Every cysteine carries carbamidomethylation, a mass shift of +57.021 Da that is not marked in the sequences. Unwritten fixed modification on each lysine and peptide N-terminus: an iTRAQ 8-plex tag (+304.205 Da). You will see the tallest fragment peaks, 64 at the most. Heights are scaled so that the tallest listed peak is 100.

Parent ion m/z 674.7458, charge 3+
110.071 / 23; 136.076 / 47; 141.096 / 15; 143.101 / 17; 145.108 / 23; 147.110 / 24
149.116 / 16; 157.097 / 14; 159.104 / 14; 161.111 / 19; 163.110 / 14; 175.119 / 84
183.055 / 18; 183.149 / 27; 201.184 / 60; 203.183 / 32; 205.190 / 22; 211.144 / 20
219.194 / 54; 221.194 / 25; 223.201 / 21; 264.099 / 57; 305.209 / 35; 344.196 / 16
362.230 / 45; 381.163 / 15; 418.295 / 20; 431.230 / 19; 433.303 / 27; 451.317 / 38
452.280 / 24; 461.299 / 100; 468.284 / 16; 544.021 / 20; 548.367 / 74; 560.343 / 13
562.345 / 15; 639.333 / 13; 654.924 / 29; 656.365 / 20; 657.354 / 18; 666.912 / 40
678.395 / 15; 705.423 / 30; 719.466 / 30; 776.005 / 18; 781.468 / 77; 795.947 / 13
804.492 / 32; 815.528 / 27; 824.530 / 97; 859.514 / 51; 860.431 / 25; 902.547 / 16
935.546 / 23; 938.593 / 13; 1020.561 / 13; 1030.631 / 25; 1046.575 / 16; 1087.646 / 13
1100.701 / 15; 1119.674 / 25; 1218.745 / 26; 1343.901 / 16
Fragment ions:
y1: 175.119
y5: 935.546
y5++: 468.284
y7: 1119.674
y7++: 560.343
y8: 1218.745
y11++: 781.468
b1: 362.230
b2: 461.299
b4: 705.423
b5: 804.492
y6-H2O: 1030.631
a2: 433.303
VPF internal: 344.196
Best candidate: GVPFVVALNKVDR
Est. probability: 99%
Mods: only the fixed ones; Molecular formula: C79[13C]14H156N24[15N]2O23; Calculated mass: 2021.2247 Da; Matched intensity: 29%; Species: Phaeodactylum tricornutum; Order not shown by the fragments: P3-F4, A7-L8, N9-D12

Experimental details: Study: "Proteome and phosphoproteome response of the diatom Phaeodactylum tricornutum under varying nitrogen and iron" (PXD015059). Sample species: Phaeodactylum tricornutum. Sample conditions: material: cells. Proteolytic enzyme: trypsin. MS used: LTQ Orbitrap Velos.